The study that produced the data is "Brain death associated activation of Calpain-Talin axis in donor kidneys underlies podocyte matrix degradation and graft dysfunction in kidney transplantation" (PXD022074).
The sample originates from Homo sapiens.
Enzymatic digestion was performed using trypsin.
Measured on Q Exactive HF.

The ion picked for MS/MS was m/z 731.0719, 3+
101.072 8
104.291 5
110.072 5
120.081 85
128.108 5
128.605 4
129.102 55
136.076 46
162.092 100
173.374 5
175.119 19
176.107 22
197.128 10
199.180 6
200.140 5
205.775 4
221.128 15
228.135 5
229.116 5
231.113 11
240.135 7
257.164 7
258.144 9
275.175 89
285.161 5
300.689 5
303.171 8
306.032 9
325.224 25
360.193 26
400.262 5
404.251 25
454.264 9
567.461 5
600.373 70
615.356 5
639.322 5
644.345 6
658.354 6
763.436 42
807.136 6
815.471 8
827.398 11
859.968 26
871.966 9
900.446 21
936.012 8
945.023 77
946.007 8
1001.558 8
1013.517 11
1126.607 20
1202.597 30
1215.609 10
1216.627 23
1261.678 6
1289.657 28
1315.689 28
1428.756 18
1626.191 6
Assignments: 120.081 (immonium F), 129.102 (y(1)-H2O), 136.076 (immonium Y), 162.092 (a(1)), 197.128 (int(PV)), 229.116 (int(VE)), 258.144 (y(2)-H2O), 275.175 (a(2)), 285.161 (b(2)-H2O), 300.689 (y(5)++), 303.171 (b(2)), 325.224 (int(PVK)), 360.193 (b(3)), 404.251 (y(3)), 454.264 (int(PVKE)), 600.373 (y(5)), 658.354 (b(11)++), 763.436 (y(6)), 859.968 (y(14)++), 936.012 (y(16)-H2O++), 945.023 (y(16)++), 1001.558 (y(17)++), 1202.597 (b(10)), 1315.689 (b(11)), 1428.756 (b(12))
Top candidate: (ac)-FLGLTERDVELLYPVKEK - 65%; or other - 35%